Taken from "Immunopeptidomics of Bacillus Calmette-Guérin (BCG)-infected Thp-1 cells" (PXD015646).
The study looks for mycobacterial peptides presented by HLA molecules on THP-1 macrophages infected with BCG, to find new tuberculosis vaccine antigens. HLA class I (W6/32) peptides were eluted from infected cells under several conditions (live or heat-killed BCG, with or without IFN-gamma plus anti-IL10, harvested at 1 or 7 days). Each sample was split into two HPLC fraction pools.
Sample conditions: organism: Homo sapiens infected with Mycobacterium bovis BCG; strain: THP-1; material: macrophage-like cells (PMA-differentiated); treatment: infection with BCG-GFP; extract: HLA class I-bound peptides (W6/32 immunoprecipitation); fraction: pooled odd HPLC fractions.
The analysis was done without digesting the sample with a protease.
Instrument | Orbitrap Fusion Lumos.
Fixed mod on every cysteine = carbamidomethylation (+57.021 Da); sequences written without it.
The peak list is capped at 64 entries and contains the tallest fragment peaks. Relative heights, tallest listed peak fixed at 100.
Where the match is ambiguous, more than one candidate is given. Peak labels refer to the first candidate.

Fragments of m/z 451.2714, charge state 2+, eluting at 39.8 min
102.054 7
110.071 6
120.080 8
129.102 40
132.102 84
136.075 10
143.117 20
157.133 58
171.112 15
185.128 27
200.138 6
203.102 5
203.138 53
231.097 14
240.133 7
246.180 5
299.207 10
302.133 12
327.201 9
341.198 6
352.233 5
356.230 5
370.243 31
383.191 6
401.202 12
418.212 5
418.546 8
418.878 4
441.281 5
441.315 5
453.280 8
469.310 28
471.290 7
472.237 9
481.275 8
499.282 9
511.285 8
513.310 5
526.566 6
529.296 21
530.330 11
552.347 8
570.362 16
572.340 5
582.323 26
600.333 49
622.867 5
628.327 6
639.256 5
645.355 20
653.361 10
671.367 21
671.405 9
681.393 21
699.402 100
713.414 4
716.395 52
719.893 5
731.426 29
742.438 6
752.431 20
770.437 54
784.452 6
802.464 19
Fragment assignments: 132.102 y1 +L, 203.138 y2 +A, 731.426 y7, 171.112 b2 +AV, 299.207 b3 +K, 356.230 b4 +G, 469.310 b5 +L, 570.362 b6 +T, 699.402 b7 +E, 770.437 b8 +A, 185.128 y2-H2O, 713.414 y7-H2O, 552.347 b6-H2O, 681.393 b7-H2O, 341.198 b7-H2O 2+, 752.431 b8-H2O, 143.117 a2, 441.315 a5, 671.405 a7, 742.438 a8, 203.102 TE-CO internal, 231.097 TE internal, 302.133 TEA internal, 401.202 GLTE internal, 102.054 E immonium
Best candidate: AVKGLTEAL (confidence 0.98)
Modified residues: none; Molecular formula: C40H72N10O13; Theoretical neutral mass: 900.5280 Da; Error: +0.2 ppm; Cleavages seen: 7 of 8; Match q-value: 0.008; Precursor neutral mass: 900.528 Da; Order not shown by the fragments: A1-V2